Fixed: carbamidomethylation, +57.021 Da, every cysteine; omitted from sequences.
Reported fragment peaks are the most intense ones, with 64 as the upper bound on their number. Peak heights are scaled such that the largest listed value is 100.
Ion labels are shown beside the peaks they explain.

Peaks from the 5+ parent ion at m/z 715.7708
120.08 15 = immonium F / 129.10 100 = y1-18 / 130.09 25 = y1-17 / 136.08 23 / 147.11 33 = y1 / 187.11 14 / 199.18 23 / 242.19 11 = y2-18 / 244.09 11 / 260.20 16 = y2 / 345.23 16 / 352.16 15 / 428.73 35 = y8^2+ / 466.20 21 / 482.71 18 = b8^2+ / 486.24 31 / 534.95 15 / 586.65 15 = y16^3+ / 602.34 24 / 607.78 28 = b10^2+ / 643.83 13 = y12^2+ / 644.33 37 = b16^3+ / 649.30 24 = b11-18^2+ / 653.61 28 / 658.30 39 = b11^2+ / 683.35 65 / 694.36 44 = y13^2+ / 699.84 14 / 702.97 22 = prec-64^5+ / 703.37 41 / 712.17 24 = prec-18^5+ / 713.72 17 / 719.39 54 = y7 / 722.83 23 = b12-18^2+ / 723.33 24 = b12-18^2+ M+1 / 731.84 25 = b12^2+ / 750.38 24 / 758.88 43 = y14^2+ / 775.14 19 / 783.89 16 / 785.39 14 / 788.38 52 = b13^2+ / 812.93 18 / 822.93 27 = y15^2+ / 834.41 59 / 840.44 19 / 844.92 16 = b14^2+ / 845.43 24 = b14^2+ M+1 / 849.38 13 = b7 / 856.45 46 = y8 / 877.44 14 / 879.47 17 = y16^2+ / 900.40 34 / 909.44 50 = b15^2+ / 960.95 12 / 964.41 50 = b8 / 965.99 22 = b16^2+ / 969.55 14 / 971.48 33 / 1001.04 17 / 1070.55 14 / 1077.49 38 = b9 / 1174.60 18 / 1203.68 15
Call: M[Oxidation]LRTESDDLHTFLLEIKETTESLHGDISSLK, high, 99%
Mods: oxidation on M1; Theoretical neutral mass: 3573.7872 Da; Mass error: +8.5 ppm; Intensity explained: 59%; Backbone bonds with an ion: 17 of 30; Source protein: Nuclear pore complex protein Nup214 (NUP214, P35658)

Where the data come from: Origin (species): Homo sapiens. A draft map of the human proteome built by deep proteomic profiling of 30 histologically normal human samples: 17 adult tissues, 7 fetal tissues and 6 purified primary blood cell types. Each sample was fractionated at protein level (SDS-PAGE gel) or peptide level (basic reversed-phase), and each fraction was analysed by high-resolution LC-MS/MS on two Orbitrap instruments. Sample details: clinical group: histologically normal; time: fetal; material: heart; extract: basic reversed-phase peptide fractionation; method: basic reversed-phase fractionation, LTQ Orbitrap Elite; fraction: 20. The protease here was trypsin. The method of fragmentation was HCD.